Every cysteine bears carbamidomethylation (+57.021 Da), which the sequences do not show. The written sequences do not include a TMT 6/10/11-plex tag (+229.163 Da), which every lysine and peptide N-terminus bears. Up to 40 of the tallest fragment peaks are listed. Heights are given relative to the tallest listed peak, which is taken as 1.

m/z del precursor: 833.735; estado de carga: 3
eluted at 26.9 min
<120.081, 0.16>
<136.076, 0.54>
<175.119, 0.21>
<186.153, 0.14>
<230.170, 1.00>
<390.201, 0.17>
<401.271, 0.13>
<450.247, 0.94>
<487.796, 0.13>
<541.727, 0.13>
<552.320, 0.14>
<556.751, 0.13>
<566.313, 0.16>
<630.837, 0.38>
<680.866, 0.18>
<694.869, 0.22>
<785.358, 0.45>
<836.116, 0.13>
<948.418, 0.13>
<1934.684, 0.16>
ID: CKPSAEEQYYGYDGAFR (prob. 99%)
Formula: C106[13C]8H165N25[15N]2O34S
Monoisotopic mass: 2498.1942 Da
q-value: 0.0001
Protein: Serotransferrin (tfa, B8JL43)
Location: 504-520
Species: Danio rerio
Precursor neutral mass: 2498.183 Da
Order not shown by the fragments: K2-E6, G11-D13, G14-F16
Interpreted peaks: immonium F (120.081); immonium Y (136.076); y(1) (175.119); cleaved tag (230.170); b(1) (390.201); y(4) (450.247); b(6)^2+ (566.313); b(7)^2+ (630.837); b(8)^2+ (694.869); y(7) (785.358); y(8) (948.418)

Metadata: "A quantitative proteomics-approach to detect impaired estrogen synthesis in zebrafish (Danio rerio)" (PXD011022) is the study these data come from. organism=Danio rerio. Digest: trypsin. Recorded on Q Exactive.